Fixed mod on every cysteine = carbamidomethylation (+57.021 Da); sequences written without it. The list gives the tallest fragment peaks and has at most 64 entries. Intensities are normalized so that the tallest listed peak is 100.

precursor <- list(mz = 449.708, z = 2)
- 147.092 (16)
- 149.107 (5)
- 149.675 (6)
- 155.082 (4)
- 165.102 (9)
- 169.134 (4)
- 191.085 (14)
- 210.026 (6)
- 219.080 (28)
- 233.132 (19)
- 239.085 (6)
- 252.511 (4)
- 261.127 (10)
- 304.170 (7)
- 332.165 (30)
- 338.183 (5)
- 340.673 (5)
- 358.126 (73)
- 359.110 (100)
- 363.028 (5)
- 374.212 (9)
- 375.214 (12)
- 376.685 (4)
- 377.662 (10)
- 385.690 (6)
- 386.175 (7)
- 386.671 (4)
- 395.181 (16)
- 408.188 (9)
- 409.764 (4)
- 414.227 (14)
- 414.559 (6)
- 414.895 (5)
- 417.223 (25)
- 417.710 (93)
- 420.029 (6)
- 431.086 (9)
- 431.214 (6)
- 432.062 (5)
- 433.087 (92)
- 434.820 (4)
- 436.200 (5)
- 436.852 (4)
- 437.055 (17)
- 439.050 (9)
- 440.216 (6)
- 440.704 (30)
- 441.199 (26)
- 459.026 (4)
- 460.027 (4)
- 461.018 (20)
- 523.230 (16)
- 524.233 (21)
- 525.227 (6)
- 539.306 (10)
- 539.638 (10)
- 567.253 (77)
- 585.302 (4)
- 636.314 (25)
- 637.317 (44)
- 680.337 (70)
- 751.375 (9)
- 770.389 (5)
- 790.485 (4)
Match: M(ox)ALDNYR 90%
PTMs: oxidation on M1
Elemental formula: C37H59N11O13S
Calculated mass: 897.4015 Da
Intensity explained: 35%
Cleavages seen: 4 of 6
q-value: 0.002
Neutral mass: 897.401 Da
Stretches of unproven order: D4-N5, Y6-R7
Interpreted peaks:
ion	m/z
b2-CH4SO	155.082
a2	191.085
b2	219.080
a3	304.170
b3	332.165
y2	338.183
y5++	340.673
parent-CH4SO++	417.710
parent-H2O++	440.704
parent-NH3++	441.199
y4	567.253
y5	680.337
y6	751.375

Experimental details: Material from Staphylococcus aureus was analysed. Peptides were produced with trypsin as the protease. For these measurements the instrument was LTQ Orbitrap and fragmentation was done by CID.